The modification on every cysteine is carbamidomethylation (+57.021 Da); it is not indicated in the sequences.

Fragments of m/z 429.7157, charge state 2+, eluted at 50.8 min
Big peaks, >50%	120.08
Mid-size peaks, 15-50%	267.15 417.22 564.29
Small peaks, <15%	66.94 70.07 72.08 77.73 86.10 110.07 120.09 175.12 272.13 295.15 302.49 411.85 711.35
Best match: FFFGANR
P(correct): 0.99
Modified residues: none
Chemical formula: C42H55N11O9
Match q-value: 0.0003
Measured neutral mass: 857.417 Da
Order not shown by the fragments: G4-N6
Peak labels:
120.08 imm(F)
175.12 y1
267.15 a2
272.13 y2-NH3
295.15 b2
417.22 y4
564.29 y5

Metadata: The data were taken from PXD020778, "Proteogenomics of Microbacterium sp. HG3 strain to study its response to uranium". The sample under study is from Microbacterium sp. Sample details: strain: HG3. Digestion of the proteins employed trypsin. Mass spectrometer used: Q Exactive HF.